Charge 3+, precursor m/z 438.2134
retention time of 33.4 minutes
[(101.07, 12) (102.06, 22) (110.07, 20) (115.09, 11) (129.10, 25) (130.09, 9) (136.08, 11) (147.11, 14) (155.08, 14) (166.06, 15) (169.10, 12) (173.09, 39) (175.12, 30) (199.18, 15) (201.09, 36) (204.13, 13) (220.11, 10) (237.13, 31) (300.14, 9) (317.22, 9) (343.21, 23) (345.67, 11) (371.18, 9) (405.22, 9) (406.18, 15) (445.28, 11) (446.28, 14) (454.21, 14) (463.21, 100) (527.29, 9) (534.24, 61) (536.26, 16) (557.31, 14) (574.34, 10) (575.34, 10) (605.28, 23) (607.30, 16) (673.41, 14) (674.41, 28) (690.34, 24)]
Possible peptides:
#1 VHPAMATAAGGC(+71.04)R (favoured, 75%)
#2 none of these (outside chance, 25%)
Identified fragments: 175.12 = y1, 406.18 = y3, 463.21 = y4, 534.24 = y5, 605.28 = y6, 237.13 = b2, 405.22 = b4, 536.26 = b5, 607.30 = b6, 690.34 = b7-18, 345.67 = b7-18(2+), 155.08 = AT-18 internal, 169.10 = PA internal, 173.09 = AT internal, 300.14 = PAM internal, 371.18 = PAMA internal, 110.07 = imm. H

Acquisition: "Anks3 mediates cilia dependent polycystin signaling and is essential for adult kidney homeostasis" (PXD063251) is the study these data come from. This one is from Mus musculus. Sample conditions: strain: Pkd1 flox/flox; Pax8rtTA; TetOCre; material: primary kidney cell culture; extract: anti-Anks3 immunoprecipitate, 75 kDa gel band. The peptides result from digestion with trypsin. Measured on Q Exactive Plus.